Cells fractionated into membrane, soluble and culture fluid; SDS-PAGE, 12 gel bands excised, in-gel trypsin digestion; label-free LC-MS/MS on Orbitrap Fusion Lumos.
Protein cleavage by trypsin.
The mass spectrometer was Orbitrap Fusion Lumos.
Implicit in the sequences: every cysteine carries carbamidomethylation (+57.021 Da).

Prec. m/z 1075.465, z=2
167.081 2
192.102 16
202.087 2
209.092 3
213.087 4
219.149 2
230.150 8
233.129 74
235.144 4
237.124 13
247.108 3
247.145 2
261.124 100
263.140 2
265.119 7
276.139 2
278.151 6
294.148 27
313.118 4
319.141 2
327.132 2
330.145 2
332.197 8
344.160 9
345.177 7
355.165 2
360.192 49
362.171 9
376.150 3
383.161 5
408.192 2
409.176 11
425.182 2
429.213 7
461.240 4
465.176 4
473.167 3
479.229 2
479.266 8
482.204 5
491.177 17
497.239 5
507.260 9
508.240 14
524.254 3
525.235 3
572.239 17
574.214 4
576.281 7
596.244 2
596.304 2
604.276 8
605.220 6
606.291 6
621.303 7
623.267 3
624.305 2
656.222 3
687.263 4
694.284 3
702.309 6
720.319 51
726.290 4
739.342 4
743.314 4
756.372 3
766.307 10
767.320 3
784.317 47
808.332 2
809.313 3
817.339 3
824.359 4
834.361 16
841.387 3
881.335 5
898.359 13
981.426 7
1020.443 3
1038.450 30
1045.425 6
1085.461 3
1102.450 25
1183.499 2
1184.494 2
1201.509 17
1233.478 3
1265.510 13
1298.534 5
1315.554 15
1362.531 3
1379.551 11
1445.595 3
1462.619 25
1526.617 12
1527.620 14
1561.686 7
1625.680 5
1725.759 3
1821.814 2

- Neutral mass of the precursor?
  The m/z less the proton mass (1.00728), all multiplied by 2, is 2148.915 Da.

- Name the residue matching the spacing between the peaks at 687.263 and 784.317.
  Spacing 97.054 -> proline (P), residue mass 97.053.

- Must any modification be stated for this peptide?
  Yes; oxidation on M16.

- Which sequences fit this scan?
  YTPYVFNYGFNPDYDM(+15.99)K
Match probability: 99%

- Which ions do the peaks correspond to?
  230.150 → y2-CH4SO
237.124 → a2
247.108 → b2-H2O
265.119 → b2
276.139 → y2-H2O
294.148 → y2
319.141 → GFN internal
327.132 → NPD internal
344.160 → b3-H2O
345.177 → y3-CH4SO
360.192 → PYV internal
362.171 → b3
376.150 → PDY internal
409.176 → y3
425.182 → FNY internal
461.240 → TPYV internal
482.204 → FNYG internal
491.177 → PDYD internal
497.239 → a4
507.260 → PYVF internal
508.240 → y4-CH4SO
525.235 → b4
572.239 → y4
596.304 → a5
606.291 → b5-H2O
621.303 → PYVFN internal
623.267 → y5-CH4SO
624.305 → b5
687.263 → y5
720.319 → y6-CH4SO
766.307 → y6-H2O
784.317 → y6
834.361 → y7-CH4SO
881.335 → y7-NH3
898.359 → y7
981.426 → y8-CH4SO
1038.450 → y9-CH4SO
1045.425 → y8
1102.450 → y9
1201.509 → y10-CH4SO
1265.510 → y10
1315.554 → y11-CH4SO
1362.531 → y11-NH3
1379.551 → y11
1462.619 → y12-CH4SO
1526.617 → y12
1527.620 → y12 M+1
1561.686 → b13-NH3
1625.680 → y13
1821.814 → y15-CH4SO

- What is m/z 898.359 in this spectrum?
  Ion y7 is the peak at m/z 898.359: the last 7 residues (NPDYDMK), charge 1+.

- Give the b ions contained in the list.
  b2, b3, b4 and b5.

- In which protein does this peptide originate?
  Uncharacterized protein (Fjoh_0601, A5FMD1), residues 808 to 824.

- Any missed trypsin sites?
  No.